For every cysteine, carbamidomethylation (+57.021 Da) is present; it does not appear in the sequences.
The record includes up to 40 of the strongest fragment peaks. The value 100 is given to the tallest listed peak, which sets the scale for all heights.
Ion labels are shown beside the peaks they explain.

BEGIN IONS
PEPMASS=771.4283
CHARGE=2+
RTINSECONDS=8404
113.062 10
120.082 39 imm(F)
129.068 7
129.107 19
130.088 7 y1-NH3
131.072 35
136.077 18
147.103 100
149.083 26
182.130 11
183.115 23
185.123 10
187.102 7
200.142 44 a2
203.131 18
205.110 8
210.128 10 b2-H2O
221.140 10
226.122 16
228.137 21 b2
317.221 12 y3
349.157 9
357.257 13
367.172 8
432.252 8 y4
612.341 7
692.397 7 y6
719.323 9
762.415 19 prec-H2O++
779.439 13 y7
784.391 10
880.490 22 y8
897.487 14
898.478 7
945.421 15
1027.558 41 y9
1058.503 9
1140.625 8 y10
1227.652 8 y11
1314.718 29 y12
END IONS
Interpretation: QVSSIFTSFLDGLK
Confidence in the match: confident
Elemental formula: C71H112N16O22 | Mass error: +18.4 ppm | Explained intensity: 41% | Measured neutral mass: 1540.842 Da | Stretches of unproven order: Q1-V2, F9-L10, G12-K14

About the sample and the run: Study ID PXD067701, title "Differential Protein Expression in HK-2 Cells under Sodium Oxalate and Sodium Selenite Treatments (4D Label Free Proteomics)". Organism: Homo sapiens. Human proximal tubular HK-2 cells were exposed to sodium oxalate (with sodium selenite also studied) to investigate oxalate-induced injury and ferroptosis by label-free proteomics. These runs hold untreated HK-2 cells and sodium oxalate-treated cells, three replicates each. Sample details: strain: HK-2; material: cells; treatment: sodium oxalate. Digest: trypsin. The fragmentation method was HCD, and the measurements were made on Q Exactive.